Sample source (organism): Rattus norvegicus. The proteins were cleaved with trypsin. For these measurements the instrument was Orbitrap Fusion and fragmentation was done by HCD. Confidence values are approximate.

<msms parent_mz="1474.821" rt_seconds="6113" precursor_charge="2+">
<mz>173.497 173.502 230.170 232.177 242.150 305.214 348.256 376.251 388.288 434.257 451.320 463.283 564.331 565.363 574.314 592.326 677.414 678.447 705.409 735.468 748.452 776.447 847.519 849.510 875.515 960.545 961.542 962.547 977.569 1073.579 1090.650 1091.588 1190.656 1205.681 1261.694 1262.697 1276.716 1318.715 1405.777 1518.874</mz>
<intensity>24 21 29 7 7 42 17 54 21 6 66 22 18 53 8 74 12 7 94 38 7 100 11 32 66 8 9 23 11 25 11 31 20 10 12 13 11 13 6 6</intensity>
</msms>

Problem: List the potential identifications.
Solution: [TMTpro]-ASELAVSEVAGLLQADLQNGLNK[TMTpro] (very likely, 90%)

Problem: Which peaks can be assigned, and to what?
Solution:
- int. LQ, 242.150
- intact tag, 305.214
- a1, 348.256
- b1, 376.251
- y1, 451.320
- b2, 463.283
- a3, 564.331
- y2, 565.363
- b3-H2O, 574.314
- b3, 592.326
- a4, 677.414
- y3, 678.447
- b4, 705.409
- y4, 735.468
- a5, 748.452
- b5, 776.447
- a6, 847.519
- y5, 849.510
- b6, 875.515
- y6-NH3, 960.545
- y6-NH3 13C, 961.542
- b7, 962.547
- y6, 977.569
- b8-H2O, 1073.579
- y7, 1090.650
- b8, 1091.588
- b9, 1190.656
- y8, 1205.681
- b10, 1261.694
- b10 13C, 1262.697
- y9, 1276.716
- b11, 1318.715

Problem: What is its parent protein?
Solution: Calcium-transporting ATPase type 2C member 1 (Atp2c1, Q64566), residues 26 to 48.

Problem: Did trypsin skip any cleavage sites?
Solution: No missed cleavages.